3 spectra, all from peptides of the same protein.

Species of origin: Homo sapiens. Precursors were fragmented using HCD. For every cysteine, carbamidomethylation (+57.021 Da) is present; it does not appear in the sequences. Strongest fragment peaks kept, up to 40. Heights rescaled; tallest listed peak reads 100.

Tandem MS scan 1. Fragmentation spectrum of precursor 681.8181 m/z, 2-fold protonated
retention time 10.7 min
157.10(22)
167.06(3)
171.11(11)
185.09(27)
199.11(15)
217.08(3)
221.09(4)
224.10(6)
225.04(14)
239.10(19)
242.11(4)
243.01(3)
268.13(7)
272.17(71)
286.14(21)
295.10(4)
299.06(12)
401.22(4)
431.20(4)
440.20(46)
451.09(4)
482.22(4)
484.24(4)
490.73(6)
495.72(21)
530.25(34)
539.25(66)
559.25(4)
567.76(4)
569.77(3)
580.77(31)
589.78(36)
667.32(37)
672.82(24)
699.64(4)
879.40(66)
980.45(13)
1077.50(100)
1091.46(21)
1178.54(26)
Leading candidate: SPTPTPDHEEPR (very high, 99%)
Peak labels: 157.10 (a2), 171.11 (internal-PT-CO), 185.09 (b2), 199.11 (internal-PT), 268.13 (b3-H2O), 272.17 (y2), 286.14 (b3), 401.22 (y3), 431.20 (y7-H2O^2), 440.20 (y7^2), 484.24 (b5), 490.73 (y8^2), 539.25 (y9^2), 580.77 (y10-H2O^2), 589.78 (y10^2), 667.32 (y5), 672.82 (parent-H2O^2), 879.40 (y7), 1077.50 (y9), 1091.46 (b10), 1178.54 (y10)

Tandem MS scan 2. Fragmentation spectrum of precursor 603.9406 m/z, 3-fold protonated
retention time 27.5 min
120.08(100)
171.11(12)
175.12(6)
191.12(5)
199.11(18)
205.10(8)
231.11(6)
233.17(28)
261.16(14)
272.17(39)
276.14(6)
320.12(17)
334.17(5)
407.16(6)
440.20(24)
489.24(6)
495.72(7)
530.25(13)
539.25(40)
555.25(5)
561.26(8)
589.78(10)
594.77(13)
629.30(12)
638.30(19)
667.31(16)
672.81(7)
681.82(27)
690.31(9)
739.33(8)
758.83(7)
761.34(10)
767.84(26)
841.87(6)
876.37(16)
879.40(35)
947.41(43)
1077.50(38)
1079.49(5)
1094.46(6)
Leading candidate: GAFGDSPTPTPDHEEPR (very high, 99%)
Peak labels: 120.08 (imm F), 171.11 (internal-PT-CO), 175.12 (y1), 199.11 (internal-PT), 205.10 (internal-FG), 272.17 (y2), 276.14 (b3), 320.12 (internal-FGD), 407.16 (internal-FGDS), 440.20 (y7^2), 539.25 (y9^2), 589.78 (y10^2), 629.30 (y11-H2O^2), 638.30 (y11^2), 667.31 (y5), 672.81 (y12-H2O^2), 681.82 (y12^2), 739.33 (y13^2), 758.83 (y14-H2O^2), 767.84 (y14^2), 879.40 (y7), 1077.50 (y9)

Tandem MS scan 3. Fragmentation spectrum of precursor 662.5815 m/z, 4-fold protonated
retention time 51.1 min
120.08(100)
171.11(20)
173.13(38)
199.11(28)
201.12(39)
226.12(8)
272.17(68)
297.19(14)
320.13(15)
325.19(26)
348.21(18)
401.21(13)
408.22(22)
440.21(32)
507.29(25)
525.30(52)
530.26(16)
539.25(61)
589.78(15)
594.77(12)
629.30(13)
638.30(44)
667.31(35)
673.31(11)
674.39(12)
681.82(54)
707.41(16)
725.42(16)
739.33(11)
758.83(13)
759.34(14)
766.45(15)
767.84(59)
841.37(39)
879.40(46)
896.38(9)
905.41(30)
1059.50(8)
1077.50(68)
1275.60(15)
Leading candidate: LSPAGVTVLGAFGDSPTPTPDHEEPR (very high, 99%)
Peak labels: 120.08 (imm F), 171.11 (internal-LG), 173.13 (a2), 199.11 (internal-PT), 201.12 (b2), 226.12 (internal-PAG), 272.17 (y2), 320.13 (internal-FGD), 325.19 (internal-PAGV), 401.21 (y3), 408.22 (b5-H2O), 440.21 (y7^2), 507.29 (b6-H2O), 525.30 (b6), 530.26 (y4), 539.25 (y9^2), 589.78 (y10^2), 629.30 (y11-H2O^2), 638.30 (y11^2), 667.31 (y5), 673.31 (y12-NH3^2), 681.82 (y12^2), 707.41 (b8-H2O), 725.42 (b8), 739.33 (y13^2), 758.83 (y14-H2O^2), 759.34 (y14-H2O^2+i), 767.84 (y14^2), 841.37 (y15^2), 879.40 (y7), 905.41 (y17^2), 1077.50 (y9), 1275.60 (y11)

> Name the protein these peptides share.
PILR alpha-associated neural protein (PIANP, Q8IYJ0).

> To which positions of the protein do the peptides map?
LSPAGVTVLGAFGDSPTPTPDHEEPR (231-256), GAFGDSPTPTPDHEEPR (240-256), SPTPTPDHEEPR (245-256).

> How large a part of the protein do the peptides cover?
Sequence coverage is 9% (26 of 282 residues).